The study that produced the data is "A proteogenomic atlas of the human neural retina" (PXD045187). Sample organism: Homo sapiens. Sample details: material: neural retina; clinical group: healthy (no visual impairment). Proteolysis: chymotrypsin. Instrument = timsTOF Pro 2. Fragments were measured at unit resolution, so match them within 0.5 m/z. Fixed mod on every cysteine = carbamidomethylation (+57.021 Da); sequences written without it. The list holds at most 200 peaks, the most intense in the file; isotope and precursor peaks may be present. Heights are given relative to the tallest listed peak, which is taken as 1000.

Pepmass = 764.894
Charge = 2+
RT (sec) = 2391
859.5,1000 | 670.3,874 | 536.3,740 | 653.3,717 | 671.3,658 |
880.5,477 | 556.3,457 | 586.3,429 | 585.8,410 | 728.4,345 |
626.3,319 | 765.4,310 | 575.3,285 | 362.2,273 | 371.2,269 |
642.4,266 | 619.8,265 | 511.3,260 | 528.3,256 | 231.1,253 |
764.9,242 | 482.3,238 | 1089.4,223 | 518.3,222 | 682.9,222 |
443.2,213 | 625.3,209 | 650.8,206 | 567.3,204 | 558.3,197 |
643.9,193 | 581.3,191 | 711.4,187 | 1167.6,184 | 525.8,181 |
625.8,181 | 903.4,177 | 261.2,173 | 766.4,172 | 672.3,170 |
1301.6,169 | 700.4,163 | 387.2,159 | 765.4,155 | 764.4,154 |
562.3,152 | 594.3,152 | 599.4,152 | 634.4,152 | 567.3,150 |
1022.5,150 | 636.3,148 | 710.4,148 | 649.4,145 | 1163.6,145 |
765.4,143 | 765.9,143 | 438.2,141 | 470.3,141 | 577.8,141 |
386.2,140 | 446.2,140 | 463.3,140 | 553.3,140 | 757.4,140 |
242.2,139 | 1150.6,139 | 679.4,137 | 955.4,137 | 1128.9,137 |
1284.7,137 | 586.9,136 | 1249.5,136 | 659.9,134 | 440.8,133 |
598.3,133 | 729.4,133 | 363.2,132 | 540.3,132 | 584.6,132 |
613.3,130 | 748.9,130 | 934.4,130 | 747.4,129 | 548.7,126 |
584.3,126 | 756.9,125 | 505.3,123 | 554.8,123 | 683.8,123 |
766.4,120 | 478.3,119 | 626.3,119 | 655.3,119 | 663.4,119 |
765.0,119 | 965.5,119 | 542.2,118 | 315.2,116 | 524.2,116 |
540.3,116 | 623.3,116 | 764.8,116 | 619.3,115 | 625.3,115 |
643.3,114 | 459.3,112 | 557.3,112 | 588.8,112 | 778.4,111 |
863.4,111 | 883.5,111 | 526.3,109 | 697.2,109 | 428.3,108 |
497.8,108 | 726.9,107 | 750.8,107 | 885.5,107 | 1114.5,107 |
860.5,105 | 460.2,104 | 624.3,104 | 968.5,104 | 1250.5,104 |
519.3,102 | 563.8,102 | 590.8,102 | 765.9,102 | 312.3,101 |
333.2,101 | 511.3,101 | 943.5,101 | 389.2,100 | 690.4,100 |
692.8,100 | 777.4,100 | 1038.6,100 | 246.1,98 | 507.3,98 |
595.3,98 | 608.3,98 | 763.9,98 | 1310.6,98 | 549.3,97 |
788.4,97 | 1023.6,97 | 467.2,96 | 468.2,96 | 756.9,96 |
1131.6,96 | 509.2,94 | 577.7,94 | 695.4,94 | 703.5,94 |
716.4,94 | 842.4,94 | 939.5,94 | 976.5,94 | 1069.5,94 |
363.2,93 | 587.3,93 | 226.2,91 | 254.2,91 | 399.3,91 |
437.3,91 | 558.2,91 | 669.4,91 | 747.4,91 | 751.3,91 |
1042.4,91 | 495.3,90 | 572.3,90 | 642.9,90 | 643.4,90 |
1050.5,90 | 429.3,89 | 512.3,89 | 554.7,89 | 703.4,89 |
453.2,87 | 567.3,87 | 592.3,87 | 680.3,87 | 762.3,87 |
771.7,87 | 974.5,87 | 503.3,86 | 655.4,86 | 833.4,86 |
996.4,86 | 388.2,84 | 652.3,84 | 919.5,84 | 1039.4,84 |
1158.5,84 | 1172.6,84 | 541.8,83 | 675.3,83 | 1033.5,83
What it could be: {"AENAGLNPISTVTEL": "99%"}
Formula: C65H109N17O25
Share of listed intensity explained: 20%
Protein: T-complex protein 1 subunit delta (CCT4, P50991)
Residues: 466-480
Residues the ladder does not order: A1-N3, T11-V12, E14-L15
Assignments:
261.2  y2
315.2  b3
362.2  y3
363.2  y3 M+1
386.2  b4
443.2  b5
528.3  a6
556.3  b6
557.3  b6 M+1
562.3  y5
649.4  y6
652.3  b7-H2O
653.3  b7-NH3
670.3  b7
762.3  y7
859.5  y8
860.5  y8 M+1
863.4  b9-NH3
880.5  b9
1050.5  b11-H2O
1150.6  b12-NH3
1167.6  b12